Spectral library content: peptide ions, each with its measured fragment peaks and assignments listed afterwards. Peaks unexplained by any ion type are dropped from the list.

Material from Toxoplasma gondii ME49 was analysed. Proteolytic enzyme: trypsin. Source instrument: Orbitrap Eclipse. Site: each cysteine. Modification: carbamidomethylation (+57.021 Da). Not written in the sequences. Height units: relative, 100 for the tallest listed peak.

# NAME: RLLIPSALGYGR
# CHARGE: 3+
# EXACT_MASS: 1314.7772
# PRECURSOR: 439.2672
|m/z|Intensity [%]|annotation|
|:---|:---|:---|
|820.430|10|y8|
|802.415|6|y8-H2O|
|751.482|36|b7|
|723.490|34|a7|
|723.373|21|y7|
|680.443|19|b6|
|662.434|32|b6-H2O|
|636.347|21|y6|
|565.309|37|y5|
|496.361|70|b4|
|468.365|42|a4|
|452.225|100|y4|
|435.198|6|y4-NH3|
|395.204|15|y3|
|383.276|36|b3|
|355.281|10|a3|
|232.140|6|y2|
|215.113|10|y2-NH3|
|175.118|17|y1|
|158.092|6|y1-NH3|
|136.075|14|Imm-Y|
$$$$
Est. probability: 99%

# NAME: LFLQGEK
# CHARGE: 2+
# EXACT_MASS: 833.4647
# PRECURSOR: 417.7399
|m/z|Intensity [%]|annotation|
|:---|:---|:---|
|721.390|31|y6|
|574.322|44|y5|
|461.237|14|y4|
|444.211|18|y4-NH3|
|443.226|8|y4-H2O|
|428.219|5|int. LQGE|
|333.178|25|y3|
|315.131|5|int. QGE|
|299.173|4|int. LQG|
|276.155|4|y2|
|261.160|11|b2|
|258.144|4|y2-H2O|
|242.150|7|int. LQ|
|233.165|40|a2|
|147.113|14|y1|
|130.086|6|y1-NH3|
|129.102|16|y1-H2O|
|120.081|61|Imm-F|
|102.055|3|Imm-E|
|101.071|8|Imm-Q|
|86.096|100|Imm-L/I|
|84.080|11|Imm-K-NH3|
|84.044|6|Imm-E-H2O|
$$$$
Est. probability: 99%